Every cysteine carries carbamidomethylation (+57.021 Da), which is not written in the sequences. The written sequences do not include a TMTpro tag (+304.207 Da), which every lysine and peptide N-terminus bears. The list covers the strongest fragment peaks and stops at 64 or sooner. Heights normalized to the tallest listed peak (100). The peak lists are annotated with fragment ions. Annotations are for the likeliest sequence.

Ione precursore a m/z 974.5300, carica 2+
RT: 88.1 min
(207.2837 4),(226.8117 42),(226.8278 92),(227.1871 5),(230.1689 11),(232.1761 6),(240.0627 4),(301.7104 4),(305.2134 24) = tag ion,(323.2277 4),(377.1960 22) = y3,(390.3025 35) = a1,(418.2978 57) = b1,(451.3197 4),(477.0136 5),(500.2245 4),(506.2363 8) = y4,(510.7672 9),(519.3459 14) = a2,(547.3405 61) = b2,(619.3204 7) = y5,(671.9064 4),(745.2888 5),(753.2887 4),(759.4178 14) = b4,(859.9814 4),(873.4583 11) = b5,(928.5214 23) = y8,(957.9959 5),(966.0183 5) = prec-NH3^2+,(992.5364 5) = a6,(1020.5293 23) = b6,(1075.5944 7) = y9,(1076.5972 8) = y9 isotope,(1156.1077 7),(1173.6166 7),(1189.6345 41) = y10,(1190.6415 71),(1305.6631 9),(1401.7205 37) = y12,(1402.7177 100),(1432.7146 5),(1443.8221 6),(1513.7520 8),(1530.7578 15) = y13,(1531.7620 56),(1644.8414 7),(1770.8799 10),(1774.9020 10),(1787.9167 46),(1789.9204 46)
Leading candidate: IEPDNFPIVIEMAR [0.99]
Modifications: only the fixed ones; Elemental formula: C82[13C]7H143N19[15N]2O25S; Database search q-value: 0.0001; Organism: Bdellovibrio bacteriovorus; Observed mass: 1947.045 Da; Order not shown by the fragments: P3-D4, P7-V9, M12-R14

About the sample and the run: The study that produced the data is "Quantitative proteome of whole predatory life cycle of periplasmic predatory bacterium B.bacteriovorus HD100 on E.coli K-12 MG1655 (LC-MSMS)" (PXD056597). The biological material was derived from Bdellovibrio bacteriovorus HD100. Proteolysis: trypsin. Instrument of acquisition: Orbitrap Fusion Lumos.